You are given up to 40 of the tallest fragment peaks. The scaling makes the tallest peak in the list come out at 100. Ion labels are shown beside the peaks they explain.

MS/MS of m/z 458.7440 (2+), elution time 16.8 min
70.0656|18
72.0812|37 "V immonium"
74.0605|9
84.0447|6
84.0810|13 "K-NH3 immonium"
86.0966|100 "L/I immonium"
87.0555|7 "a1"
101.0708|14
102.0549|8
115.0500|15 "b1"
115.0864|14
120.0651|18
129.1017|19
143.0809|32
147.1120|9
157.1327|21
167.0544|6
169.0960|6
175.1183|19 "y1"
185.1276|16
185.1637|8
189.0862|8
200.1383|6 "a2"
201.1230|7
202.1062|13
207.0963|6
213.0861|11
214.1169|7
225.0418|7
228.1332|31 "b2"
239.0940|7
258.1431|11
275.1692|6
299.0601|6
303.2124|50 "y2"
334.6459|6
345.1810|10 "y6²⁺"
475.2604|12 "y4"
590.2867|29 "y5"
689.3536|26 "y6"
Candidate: [Carbamyl]-ALVDGDKR
Certainty: 85%
Other contenders: another sequence or form - 15%
PTMs: carbamylation on the N-terminus
Molecular formula: C37H65N13O14
Share of listed intensity explained: 55%
Backbone bonds with an ion: 6 of 7
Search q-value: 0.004
Source protein: Rhamnogalacturonan lyase domain-containing protein (NITMOv2_3655, A0A0K2GHF5)
Organism: Nitrospira moscoviensis
Observed mass: 915.473 Da

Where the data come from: In terms of species, the sample is from Nitrospira moscoviensis. Sample conditions: run type: fraction series; strain: M-1; genome: NZ_CP011801.1; material: cells; medium: NOB mineral salts medium with nitrite; setting: membrane bioreactor, steady state; extract: soluble protein fraction, high pH reversed-phase fractionated; fraction: high pH fraction 1. Protease used: trypsin. Note that the instrument was Q Exactive.